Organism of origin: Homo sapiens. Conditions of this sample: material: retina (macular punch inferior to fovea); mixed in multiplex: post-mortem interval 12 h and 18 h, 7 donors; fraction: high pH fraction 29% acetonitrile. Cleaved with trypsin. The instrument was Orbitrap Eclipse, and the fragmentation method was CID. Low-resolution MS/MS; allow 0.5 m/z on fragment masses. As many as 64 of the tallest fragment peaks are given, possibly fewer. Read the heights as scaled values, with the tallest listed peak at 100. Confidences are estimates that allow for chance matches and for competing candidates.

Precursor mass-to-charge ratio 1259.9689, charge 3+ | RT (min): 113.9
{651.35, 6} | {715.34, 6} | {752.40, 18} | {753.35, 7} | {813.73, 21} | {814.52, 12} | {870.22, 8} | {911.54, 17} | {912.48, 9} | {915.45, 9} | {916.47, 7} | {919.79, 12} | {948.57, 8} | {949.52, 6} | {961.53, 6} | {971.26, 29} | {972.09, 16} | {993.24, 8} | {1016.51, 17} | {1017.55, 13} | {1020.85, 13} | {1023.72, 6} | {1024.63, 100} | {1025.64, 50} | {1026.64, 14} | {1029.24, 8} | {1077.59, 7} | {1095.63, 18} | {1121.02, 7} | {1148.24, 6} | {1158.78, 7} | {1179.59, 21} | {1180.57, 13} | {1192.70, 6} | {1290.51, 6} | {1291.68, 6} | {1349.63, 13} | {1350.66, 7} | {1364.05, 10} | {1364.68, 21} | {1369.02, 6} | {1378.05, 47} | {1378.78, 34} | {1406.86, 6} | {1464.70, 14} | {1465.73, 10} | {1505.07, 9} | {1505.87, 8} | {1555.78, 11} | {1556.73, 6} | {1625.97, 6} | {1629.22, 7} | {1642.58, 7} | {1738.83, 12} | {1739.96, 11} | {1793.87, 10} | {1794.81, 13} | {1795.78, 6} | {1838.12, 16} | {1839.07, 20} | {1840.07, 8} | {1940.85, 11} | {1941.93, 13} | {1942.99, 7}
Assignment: (tmtpro)-IATSAYIPLNNYLVFN(deam)DVDGLYTYTFEAER
Confidence: 0.75
Alternative assignments: anything else, probability 0.25
Assigned peaks: {"b7": 1024.63, "b7+i": 1025.64, "y23^2": 1378.05, "y16^2": 971.26, "y9": 1179.59, "b14+i": 1839.07, "y6": 752.40, "y8": 1016.51, "b6": 911.54, "b14": 1838.12, "y12": 1464.70, "y16+i": 1941.93, "y17^2": 1020.85, "y9+i": 1180.57, "y8+i": 1017.55, "y11": 1349.63, "y15+i": 1794.81, "b14^2": 919.79, "b25-H2O^2 or b25-NH3^2": 1555.78, "y16": 1940.85, "y12+i": 1465.73, "y15": 1793.87, "b6+i": 912.48, "y7": 915.45, "b24-H2O^2": 1505.07, "b13^2": 870.22, "b15^2": 993.24, "y6+i": 753.35, "y11+i": 1350.66, "y19^2": 1158.78, "b12": 1625.97, "y5": 651.35}